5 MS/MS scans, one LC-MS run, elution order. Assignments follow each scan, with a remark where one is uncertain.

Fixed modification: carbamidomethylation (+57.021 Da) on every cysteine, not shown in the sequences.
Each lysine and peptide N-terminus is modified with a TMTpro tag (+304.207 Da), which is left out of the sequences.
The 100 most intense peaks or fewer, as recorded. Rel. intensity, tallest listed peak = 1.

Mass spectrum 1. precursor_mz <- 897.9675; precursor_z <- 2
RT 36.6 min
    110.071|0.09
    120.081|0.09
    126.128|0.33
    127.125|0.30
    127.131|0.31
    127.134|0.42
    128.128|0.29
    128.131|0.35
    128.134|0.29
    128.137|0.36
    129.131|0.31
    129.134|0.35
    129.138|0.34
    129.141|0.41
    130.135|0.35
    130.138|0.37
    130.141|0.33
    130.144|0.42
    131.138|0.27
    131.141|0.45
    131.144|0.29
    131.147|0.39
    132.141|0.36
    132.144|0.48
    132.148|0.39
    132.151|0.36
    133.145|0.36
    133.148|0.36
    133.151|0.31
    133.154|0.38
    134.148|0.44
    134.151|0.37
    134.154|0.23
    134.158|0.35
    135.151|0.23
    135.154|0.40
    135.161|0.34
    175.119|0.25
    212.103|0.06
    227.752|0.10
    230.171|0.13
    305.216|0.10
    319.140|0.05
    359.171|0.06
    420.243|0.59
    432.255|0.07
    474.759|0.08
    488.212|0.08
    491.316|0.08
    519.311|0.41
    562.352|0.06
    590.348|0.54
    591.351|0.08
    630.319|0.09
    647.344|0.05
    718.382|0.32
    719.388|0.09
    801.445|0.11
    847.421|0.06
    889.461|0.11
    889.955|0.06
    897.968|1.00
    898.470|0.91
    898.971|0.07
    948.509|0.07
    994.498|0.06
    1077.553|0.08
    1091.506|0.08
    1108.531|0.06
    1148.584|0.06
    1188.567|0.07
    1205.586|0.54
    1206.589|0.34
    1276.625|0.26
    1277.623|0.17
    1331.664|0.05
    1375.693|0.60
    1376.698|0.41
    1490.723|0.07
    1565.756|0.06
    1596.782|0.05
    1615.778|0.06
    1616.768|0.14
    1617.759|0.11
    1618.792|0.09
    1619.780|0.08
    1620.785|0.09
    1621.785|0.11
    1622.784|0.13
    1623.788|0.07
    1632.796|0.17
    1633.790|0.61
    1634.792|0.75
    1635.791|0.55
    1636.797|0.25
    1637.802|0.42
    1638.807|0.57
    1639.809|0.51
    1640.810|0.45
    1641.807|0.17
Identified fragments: 175.12 y1+ +R, 432.26 y4+ +TVG, 647.34 y6+ +NT, 718.38 y7+ +A, 847.42 y8+ +E, 994.50 y9+ +F, 1108.53 y10+ +N, 1205.59 y11+ +P, 1276.63 y12+ +A, 1375.69 y13+ +V, 420.24 b1+ +D, 519.31 b2+ +V, 590.35 b3+ +A, 801.45 b5+ +PN, 948.51 b6+ +F, 1077.55 b7+ +E, 1148.58 b8+ +A, 630.32 y6-NH3+, 1091.51 y10-NH3+, 1188.57 y11-NH3+, 491.32 a2+, 562.35 a3+, 889.46 prec-NH3++, 897.97 prec++, 212.10 int. PN, 359.17 int. PNF, 488.21 int. PNFE, 120.08 immonium F, 305.22 whole tag, 126.13 tag reporter, 127.13 tag reporter, 127.13 tag reporter, 127.13 tag reporter, 128.13 tag reporter, 128.13 tag reporter, 128.13 tag reporter, 128.14 tag reporter, 129.13 tag reporter, 129.13 tag reporter, 129.14 tag reporter, 129.14 tag reporter, 130.14 tag reporter, 130.14 tag reporter, 130.14 tag reporter, 130.14 tag reporter, 131.14 tag reporter, 131.14 tag reporter, 131.14 tag reporter, 131.15 tag reporter, 132.14 tag reporter, 132.14 tag reporter, 132.15 tag reporter, 132.15 tag reporter, 133.15 tag reporter, 133.15 tag reporter, 133.15 tag reporter, 133.15 tag reporter, 134.15 tag reporter, 134.15 tag reporter, 134.15 tag reporter, 134.16 tag reporter, 135.15 tag reporter, 135.15 tag reporter, 135.16 tag reporter, 591.35 b3+ M+1, 719.39 y7+ M+1, 889.96 prec-NH3++ M+1, 898.47 prec++ M+1, 898.97 prec++ M+2, 1206.59 y11+ M+1, 1277.62 y12+ M+1, 1376.70 y13+ M+1
Hits:
- DVAPNFEANTTVGR - very high
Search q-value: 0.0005 | Protein's organism: Homo sapiens

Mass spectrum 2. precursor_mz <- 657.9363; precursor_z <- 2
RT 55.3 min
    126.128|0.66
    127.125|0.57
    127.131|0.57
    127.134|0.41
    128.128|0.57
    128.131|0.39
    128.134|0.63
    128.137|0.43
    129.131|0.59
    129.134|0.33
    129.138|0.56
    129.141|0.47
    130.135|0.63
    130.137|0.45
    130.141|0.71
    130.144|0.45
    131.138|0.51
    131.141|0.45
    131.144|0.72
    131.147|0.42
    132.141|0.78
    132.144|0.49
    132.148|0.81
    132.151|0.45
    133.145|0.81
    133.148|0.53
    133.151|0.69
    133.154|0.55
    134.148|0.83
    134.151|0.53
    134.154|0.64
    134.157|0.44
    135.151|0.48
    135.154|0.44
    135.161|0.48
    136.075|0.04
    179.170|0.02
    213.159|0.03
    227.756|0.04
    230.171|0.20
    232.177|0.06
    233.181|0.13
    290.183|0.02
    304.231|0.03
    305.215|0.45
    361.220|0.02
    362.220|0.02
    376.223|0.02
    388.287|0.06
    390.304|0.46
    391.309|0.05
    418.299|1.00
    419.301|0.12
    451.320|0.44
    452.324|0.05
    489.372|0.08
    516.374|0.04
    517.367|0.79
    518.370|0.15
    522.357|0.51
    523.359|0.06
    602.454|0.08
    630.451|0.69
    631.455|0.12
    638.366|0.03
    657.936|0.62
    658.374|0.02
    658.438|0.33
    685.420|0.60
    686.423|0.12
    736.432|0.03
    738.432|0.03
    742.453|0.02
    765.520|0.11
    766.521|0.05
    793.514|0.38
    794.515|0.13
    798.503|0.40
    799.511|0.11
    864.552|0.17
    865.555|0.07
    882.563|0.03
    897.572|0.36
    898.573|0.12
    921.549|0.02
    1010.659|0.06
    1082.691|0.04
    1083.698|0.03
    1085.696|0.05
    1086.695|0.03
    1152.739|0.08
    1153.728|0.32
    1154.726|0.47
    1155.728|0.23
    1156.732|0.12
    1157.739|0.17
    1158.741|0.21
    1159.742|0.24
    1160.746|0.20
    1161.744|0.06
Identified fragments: none made
Hits: not identified

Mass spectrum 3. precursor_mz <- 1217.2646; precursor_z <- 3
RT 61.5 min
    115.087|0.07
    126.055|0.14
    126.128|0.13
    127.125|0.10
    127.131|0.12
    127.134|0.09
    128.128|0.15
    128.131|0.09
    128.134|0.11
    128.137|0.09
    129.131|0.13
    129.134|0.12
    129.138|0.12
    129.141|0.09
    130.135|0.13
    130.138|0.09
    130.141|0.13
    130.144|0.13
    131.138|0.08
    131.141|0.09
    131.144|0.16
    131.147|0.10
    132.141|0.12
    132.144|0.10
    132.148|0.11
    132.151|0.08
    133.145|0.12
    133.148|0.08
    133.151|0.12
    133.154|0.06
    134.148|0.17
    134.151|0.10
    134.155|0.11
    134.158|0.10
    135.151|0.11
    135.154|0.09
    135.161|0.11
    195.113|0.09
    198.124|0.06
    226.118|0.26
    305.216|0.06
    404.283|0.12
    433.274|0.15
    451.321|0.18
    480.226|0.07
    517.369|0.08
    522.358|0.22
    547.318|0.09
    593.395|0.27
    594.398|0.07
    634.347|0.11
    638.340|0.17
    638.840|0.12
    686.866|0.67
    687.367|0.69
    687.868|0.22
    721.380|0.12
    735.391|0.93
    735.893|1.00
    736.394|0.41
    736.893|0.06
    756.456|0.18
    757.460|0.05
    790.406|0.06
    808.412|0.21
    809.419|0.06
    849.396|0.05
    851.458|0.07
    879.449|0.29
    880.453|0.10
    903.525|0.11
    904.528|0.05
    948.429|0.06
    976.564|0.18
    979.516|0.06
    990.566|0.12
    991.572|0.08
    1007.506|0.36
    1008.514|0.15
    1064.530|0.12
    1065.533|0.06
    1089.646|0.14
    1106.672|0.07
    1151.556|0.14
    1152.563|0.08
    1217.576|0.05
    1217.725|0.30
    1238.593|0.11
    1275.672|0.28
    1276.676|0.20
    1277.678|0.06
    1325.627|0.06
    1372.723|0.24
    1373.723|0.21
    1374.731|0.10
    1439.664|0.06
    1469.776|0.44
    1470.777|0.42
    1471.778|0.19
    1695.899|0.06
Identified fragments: 451.32 y1+ +K, 522.36 y2+ +A, 593.40 y3+ +A, 756.46 y4+ +Y, 903.53 y5+ +F, 990.57 y6+ +S, 1275.67 y9+ +PGM, 638.34 y9++, 1372.72 y10+ +P, 686.87 y10++, 1469.78 y11+ +P, 735.39 y11++, 433.27 b1+ +Q, 547.32 b2+ +N, 634.35 b3+ +S, 721.38 b4+ +S, 808.41 b5+ +S, 879.45 b6+ +A, 1007.51 b7+ +Q, 1064.53 b8+ +G, 1151.56 b9+ +S, 1238.59 b10+ +S, 1325.63 b11+ +S, 1439.66 b12+ +N, 790.41 b5-H2O+, 851.46 a6+, 979.52 a7+, 195.11 int. PP, 198.12 int. PQ-CO, 226.12 int. PQ, 480.23 int. PPPGM, 305.22 whole tag, 126.13 tag reporter, 127.13 tag reporter, 127.13 tag reporter, 127.13 tag reporter, 128.13 tag reporter, 128.13 tag reporter, 128.13 tag reporter, 128.14 tag reporter, 129.13 tag reporter, 129.13 tag reporter, 129.14 tag reporter, 129.14 tag reporter, 130.14 tag reporter, 130.14 tag reporter, 130.14 tag reporter, 130.14 tag reporter, 131.14 tag reporter, 131.14 tag reporter, 131.14 tag reporter, 131.15 tag reporter, 132.14 tag reporter, 132.14 tag reporter, 132.15 tag reporter, 132.15 tag reporter, 133.15 tag reporter, 133.15 tag reporter, 133.15 tag reporter, 133.15 tag reporter, 134.15 tag reporter, 134.15 tag reporter, 134.16 tag reporter, 134.16 tag reporter, 135.15 tag reporter, 135.15 tag reporter, 135.16 tag reporter, 594.40 y3+ M+1, 638.84 y9++ M+1, 687.37 y10++ M+1, 687.87 y10++ M+2, 735.89 y11++ M+1, 736.39 y11++ M+2, 736.89 y11++ M+3, 757.46 y4+ M+1, 809.42 b5+ M+1, 880.45 b6+ M+1, 904.53 y5+ M+1, 991.57 y6+ M+1, 1008.51 b7+ M+1, 1065.53 b8+ M+1, 1152.56 b9+ M+1, 1276.68 y9+ M+1, 1277.68 y9+ M+2, 1373.72 y10+ M+1, 1374.73 y10+ M+2, 1470.78 y11+ M+1, 1471.78 y11+ M+2
Hits:
- QNSSSAQGSSSNSGGGSGIPQPPPGMSFYAAK isolated at M+1 - moderate
- QNSSSAQGSSSNSGGGSGIPQ(deam)PPPGMSFYAAK - very low
A deamidated peptide is hard to tell from a heavier isotope of the unmodified one.
Protein's organism: Homo sapiens

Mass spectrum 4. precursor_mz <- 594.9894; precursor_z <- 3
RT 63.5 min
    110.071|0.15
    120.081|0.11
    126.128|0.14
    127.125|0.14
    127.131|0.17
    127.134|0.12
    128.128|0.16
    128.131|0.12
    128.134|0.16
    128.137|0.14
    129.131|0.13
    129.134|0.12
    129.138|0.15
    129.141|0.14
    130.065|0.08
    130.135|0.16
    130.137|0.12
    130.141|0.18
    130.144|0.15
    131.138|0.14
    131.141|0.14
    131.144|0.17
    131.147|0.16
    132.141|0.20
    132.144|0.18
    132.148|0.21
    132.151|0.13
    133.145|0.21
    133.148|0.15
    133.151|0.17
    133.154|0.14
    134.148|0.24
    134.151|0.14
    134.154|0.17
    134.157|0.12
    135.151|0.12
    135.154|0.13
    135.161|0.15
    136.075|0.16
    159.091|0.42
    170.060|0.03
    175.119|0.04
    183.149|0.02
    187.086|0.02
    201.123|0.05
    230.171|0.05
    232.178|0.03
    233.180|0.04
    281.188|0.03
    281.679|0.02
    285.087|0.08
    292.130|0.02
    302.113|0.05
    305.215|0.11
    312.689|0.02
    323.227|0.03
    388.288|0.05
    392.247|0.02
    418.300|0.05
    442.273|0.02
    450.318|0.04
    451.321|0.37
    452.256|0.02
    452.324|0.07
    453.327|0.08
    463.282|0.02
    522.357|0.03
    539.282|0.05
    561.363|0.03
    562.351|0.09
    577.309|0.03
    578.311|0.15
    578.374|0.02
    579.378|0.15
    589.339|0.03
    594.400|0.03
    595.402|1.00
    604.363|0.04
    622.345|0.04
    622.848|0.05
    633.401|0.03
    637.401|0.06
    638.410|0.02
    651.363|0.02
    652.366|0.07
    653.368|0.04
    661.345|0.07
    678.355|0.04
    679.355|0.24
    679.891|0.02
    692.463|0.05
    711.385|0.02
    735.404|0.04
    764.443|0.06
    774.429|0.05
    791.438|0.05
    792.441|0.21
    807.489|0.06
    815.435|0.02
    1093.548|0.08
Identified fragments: 451.32 y1+ +K, 637.40 y2+ +W, 622.35 y7++, 452.26 b1+ +M(ox), 539.28 b2+ +S, 652.37 b3+ +I, 815.44 b4+ +Y, 136.08 immonium Y, 159.09 immonium W, 305.22 whole tag, 126.13 tag reporter, 127.13 tag reporter, 127.13 tag reporter, 127.13 tag reporter, 128.13 tag reporter, 128.13 tag reporter, 128.13 tag reporter, 128.14 tag reporter, 129.13 tag reporter, 129.13 tag reporter, 129.14 tag reporter, 129.14 tag reporter, 130.14 tag reporter, 130.14 tag reporter, 130.14 tag reporter, 130.14 tag reporter, 131.14 tag reporter, 131.14 tag reporter, 131.14 tag reporter, 131.15 tag reporter, 132.14 tag reporter, 132.14 tag reporter, 132.15 tag reporter, 132.15 tag reporter, 133.15 tag reporter, 133.15 tag reporter, 133.15 tag reporter, 133.15 tag reporter, 134.15 tag reporter, 134.15 tag reporter, 134.15 tag reporter, 134.16 tag reporter, 135.15 tag reporter, 135.15 tag reporter, 135.16 tag reporter, 452.32 y1+ M+1, 622.85 y7++ M+1, 638.41 y2+ M+1, 653.37 b3+ M+1
Hits:
- M(ox)SIYQAMWK isolated at M+1 - high
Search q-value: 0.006 | Protein's organism: Homo sapiens

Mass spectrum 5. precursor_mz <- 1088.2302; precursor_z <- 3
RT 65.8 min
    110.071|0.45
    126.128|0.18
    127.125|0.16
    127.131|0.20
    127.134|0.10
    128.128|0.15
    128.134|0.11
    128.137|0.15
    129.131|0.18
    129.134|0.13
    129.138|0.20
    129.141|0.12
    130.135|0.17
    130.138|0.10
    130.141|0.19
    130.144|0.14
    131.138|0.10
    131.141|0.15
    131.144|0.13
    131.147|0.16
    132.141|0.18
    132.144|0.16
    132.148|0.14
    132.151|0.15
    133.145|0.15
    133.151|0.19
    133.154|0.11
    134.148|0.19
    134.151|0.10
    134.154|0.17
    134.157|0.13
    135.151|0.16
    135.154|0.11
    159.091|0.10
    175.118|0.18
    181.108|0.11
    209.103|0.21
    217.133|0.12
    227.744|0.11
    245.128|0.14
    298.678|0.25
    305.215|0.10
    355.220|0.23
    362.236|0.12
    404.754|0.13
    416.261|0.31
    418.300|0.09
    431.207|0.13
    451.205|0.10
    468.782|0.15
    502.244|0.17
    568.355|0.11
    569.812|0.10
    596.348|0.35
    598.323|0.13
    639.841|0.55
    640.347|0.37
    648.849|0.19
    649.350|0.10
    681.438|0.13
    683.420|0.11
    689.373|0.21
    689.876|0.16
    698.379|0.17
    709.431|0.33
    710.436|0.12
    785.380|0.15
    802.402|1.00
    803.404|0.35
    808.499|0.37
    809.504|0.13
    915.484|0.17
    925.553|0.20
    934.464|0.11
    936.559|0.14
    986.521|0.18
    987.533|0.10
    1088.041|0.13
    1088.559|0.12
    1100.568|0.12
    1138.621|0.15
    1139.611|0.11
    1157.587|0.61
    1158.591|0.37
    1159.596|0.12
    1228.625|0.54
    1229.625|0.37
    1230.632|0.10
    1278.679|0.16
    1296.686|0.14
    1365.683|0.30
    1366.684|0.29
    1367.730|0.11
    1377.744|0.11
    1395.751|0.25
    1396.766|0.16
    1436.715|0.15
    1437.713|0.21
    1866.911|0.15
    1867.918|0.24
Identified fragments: 175.12 y1+ +R, 416.26 y3+ +QI, 802.40 y7+, 915.48 y8+ +I, 986.52 y9+ +A, 1100.57 y10+ +N, 1157.59 y11+ +G, 1228.63 y12+ +A, 1365.68 y13+ +H, 1436.72 y14+ +A, 1866.91 y17+ +PFW, 362.24 b1+ +G, 596.35 b3+ +PH, 298.68 b3++, 709.43 b4+ +L, 355.22 b4++, 808.50 b5+ +V, 404.75 b5++, 936.56 b6+ +Q, 468.78 b6++, 1138.62 b8+ +SD, 569.81 b8++, 598.32 b9++ +G, 1296.69 b10+ +T, 648.85 b10++, 1395.75 b11+ +V, 698.38 b11++, 785.38 y7-NH3+, 1278.68 b10-H2O+, 639.84 b10-H2O++, 1377.74 b11-H2O+, 689.37 b11-H2O++, 568.36 a3+, 681.44 a4+, 181.11 int. AH-CO, 209.10 int. AH, 217.13 int. PF-CO, 245.13 int. PF, 431.21 int. PFW, 502.24 int. PFWA, 110.07 immonium H, 159.09 immonium W, 305.22 whole tag, 126.13 tag reporter, 127.13 tag reporter, 127.13 tag reporter, 127.13 tag reporter, 128.13 tag reporter, 128.13 tag reporter, 128.14 tag reporter, 129.13 tag reporter, 129.13 tag reporter, 129.14 tag reporter, 129.14 tag reporter, 130.14 tag reporter, 130.14 tag reporter, 130.14 tag reporter, 130.14 tag reporter, 131.14 tag reporter, 131.14 tag reporter, 131.14 tag reporter, 131.15 tag reporter, 132.14 tag reporter, 132.14 tag reporter, 132.15 tag reporter, 132.15 tag reporter, 133.15 tag reporter, 133.15 tag reporter, 133.15 tag reporter, 134.15 tag reporter, 134.15 tag reporter, 134.15 tag reporter, 134.16 tag reporter, 135.15 tag reporter, 135.15 tag reporter, 640.35 b10-H2O++ M+1, 649.35 b10++ M+1, 689.88 b11-H2O++ M+1, 710.44 b4+ M+1, 803.40 y7+ M+1, 809.50 b5+ M+1, 987.53 y9+ M+1, 1158.59 y11+ M+1, 1159.60 y11+ M+2, 1229.63 y12+ M+1, 1230.63 y12+ M+2, 1366.68 y13+ M+1, 1396.77 b11+ M+1, 1437.71 y14+ M+1, 1867.92 y17+ M+1
Hits:
- GPHLVQSDGTVPFWAHAGNAIPSSDQIR isolated at M+1 - very high
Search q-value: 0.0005 | Protein's organism: Homo sapiens

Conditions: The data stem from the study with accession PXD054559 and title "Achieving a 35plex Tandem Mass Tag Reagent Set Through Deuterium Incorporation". In terms of species, the sample is from Homo sapiens. Proteolysis: trypsin. Acquired with HCD fragmentation.